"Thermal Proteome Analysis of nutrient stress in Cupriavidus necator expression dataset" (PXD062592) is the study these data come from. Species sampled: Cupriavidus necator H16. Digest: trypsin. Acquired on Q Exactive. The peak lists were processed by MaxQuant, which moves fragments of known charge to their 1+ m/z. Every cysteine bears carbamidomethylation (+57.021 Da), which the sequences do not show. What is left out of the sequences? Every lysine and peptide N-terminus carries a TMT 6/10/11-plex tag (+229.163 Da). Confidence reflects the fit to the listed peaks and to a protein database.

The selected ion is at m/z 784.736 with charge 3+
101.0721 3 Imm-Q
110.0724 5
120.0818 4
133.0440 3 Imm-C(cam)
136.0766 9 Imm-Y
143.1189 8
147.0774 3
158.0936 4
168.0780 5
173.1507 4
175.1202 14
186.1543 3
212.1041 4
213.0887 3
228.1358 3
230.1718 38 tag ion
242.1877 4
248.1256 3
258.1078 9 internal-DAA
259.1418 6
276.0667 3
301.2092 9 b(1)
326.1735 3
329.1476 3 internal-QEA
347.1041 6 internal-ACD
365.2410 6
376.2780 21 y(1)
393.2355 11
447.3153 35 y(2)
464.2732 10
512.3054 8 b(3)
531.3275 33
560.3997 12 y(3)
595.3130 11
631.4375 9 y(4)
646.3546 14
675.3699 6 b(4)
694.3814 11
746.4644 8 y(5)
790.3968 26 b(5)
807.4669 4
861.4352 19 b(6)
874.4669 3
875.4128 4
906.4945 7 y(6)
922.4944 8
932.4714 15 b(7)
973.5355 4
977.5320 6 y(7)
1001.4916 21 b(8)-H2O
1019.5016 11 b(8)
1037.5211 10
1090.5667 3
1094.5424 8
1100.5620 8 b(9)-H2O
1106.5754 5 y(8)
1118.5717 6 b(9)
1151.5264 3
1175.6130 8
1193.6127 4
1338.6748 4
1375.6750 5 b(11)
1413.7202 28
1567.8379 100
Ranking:
1. APNYDAASVQEACDAIAK (99%)
Modifications: only the fixed ones
Molecular formula: C95[13C]8H164N24[15N]2O34S
Backbone bonds with an ion: 16 of 17
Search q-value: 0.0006
Observed mass: 2351.186 Da
Stretches of unproven order: P2-N3